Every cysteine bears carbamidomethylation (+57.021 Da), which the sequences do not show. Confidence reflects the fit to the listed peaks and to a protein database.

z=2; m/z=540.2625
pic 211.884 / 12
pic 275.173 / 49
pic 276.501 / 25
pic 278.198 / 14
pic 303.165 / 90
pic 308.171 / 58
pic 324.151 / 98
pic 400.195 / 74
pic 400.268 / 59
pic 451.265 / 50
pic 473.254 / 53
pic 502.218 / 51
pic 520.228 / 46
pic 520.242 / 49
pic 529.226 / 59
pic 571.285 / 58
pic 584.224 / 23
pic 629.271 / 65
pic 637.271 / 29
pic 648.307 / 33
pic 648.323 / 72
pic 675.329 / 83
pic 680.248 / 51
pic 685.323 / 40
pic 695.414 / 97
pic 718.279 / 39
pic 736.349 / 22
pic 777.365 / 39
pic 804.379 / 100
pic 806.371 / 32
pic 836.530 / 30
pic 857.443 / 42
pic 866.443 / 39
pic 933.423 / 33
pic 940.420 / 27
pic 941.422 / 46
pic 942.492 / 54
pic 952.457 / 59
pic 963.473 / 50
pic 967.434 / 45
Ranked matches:
#1 [Delta:H(2)C(2)]-IYEKDEEK: 0.65
#2 something unlisted: 0.35
Measured neutral mass: 1078.510 Da
Peak assignments: 275.173 a2, 502.218 y4-H2O, 520.228 y4, 648.323 y5, 675.329 b5, 777.365 y6, 804.379 b6, 933.423 b7, 940.420 y7

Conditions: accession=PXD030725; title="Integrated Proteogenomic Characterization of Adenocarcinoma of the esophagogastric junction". Derived from Homo sapiens. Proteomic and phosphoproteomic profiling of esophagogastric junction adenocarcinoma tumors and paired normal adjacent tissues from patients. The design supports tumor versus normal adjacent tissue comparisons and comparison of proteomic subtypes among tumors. The peptides come from proteins digested with trypsin. The peptides were measured on autoflex.